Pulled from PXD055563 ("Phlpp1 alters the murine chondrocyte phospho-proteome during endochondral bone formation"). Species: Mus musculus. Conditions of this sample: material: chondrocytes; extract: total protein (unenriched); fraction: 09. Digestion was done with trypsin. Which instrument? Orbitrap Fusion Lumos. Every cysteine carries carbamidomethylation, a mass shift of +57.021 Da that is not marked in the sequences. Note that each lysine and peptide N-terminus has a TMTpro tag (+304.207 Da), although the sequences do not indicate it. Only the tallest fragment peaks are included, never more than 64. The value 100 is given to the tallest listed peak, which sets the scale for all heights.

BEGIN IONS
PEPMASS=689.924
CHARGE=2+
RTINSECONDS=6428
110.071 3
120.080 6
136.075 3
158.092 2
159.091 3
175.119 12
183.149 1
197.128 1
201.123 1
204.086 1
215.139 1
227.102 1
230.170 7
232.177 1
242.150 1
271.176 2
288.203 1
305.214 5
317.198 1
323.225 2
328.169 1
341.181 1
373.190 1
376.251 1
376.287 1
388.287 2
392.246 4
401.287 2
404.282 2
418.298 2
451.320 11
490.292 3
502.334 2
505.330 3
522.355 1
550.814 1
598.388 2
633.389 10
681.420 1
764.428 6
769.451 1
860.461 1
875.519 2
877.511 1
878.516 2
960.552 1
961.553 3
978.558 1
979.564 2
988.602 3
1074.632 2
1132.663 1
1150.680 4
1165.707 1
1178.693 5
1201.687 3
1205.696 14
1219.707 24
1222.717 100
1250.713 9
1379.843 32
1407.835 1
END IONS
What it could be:
1. SIQMLTLLR 0.99
Monoisotopic mass: 1377.8338 Da
Backbone bonds with an ion: 8 of 8
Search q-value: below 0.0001
From protein: Transmembrane emp24 domain-containing protein 1 (Tmed1, Q3V009)
Residues: 168-176
Protein's organism: Mus musculus
Stretches of unproven order: none
Peak annotations:
158.092  y1-NH3
175.119  y1
271.176  y2-NH3
288.203  y2
305.214  tag ion
392.246  b1
401.287  y3
502.334  y4
505.330  b2
598.388  y5-NH3
633.389  b3
764.428  b4
877.511  b5
960.552  b6-H2O
978.558  b6